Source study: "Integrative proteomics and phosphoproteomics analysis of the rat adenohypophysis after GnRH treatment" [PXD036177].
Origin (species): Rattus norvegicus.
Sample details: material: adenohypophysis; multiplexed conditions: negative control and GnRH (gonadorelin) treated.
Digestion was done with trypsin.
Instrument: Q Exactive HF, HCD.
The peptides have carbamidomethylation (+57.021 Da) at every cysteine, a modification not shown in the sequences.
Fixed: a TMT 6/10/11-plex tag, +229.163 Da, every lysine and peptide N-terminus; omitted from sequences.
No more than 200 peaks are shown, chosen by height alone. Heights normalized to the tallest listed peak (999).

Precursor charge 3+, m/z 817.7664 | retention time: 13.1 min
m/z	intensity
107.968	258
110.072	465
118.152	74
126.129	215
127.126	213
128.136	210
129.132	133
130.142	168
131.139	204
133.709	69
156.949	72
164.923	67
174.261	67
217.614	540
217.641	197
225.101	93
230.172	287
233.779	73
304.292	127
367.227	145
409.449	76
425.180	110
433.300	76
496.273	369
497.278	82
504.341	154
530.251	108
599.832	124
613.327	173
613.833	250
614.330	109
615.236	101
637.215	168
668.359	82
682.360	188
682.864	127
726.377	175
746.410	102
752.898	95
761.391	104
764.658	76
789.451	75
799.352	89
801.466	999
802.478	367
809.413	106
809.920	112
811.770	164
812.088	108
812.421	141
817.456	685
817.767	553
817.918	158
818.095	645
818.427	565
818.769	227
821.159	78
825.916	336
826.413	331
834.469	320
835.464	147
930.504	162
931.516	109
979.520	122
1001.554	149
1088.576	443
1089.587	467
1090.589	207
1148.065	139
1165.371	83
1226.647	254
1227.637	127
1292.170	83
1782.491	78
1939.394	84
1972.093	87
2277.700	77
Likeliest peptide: HEPLQPSAHHSAEPAEAGK [near certain, 99%]
Theoretical neutral mass: 2450.2708 Da
Bond coverage: 11 of 18
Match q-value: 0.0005
Source protein: Methyl-CpG-binding protein 2 (Mecp2, Q00566)
Position in protein: 43-61
Taxon: Rattus norvegicus
Residues the ladder does not order: P3-Q5, P6-A8, P14-E16, G18-K19
Peak assignments:
ion	m/z
y2	433.300
y3	504.341
y6	801.466
y7	930.504
y8	1001.554
y9	1088.576
y10++	613.327
y14++	809.413
b1	367.227
b2	496.273
b5	834.469
b8	1089.587
b9	1226.647
b9++	613.833
b10++	682.360
b12++	761.391
b13++	825.916
prec-H2O+++	811.770
prec-NH3+++	812.088
prec+++	817.767
HS internal	225.101
HSAE internal	425.180
PSAHH internal	530.251
Imm-H	110.072
intact tag	230.172
reporter ion	126.129
reporter ion	127.126
reporter ion	128.136
reporter ion	129.132
reporter ion	130.142
reporter ion	131.139
b2 13C	497.278
b9++ 13C	614.330
b10++ 13C	682.864
y14++ 13C	809.920
prec-NH3+++ 13C	812.421
prec+++ 13C	818.095
prec+++ 13C2	818.427
prec+++ 13C3	818.769
b13++ 13C	826.413
b8 13C	1090.589